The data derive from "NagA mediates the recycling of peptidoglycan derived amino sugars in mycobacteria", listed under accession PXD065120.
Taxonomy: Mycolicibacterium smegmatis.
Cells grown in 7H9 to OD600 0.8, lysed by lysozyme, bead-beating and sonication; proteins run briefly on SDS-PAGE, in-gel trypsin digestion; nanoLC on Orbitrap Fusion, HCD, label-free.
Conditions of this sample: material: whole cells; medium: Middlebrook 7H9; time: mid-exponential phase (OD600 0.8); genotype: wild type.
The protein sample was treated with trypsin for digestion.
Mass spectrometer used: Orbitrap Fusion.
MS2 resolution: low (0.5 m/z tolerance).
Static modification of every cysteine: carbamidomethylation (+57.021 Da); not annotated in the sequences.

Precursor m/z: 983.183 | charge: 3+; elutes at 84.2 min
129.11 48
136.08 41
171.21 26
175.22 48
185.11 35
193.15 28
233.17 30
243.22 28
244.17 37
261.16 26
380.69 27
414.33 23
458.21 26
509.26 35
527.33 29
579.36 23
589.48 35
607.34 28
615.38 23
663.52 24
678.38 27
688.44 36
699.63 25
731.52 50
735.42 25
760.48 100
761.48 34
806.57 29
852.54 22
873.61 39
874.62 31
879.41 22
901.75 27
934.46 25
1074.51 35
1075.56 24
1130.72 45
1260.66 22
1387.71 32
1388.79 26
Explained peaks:
175.22 y1 +R
663.52 y6
760.48 y7 +P
380.69 y7++
873.61 y8 +L
1130.72 y11 +GAE
171.21 b2 +VA
414.33 b4 +DK
527.33 b5 +I
589.48 b11++
731.52 b14++ +VNA
509.26 b5-H2O
1387.71 y14 or b28++
761.48 y7 iso1
Leading candidate: VADKIEAGM[+15.9949]VFVNAVGAEGAELPFGGVKR
Posterior probability: 90%
PTMs: oxidation on M9; Monoisotopic mass: 2946.5273 Da; Observed mass: 2946.527 Da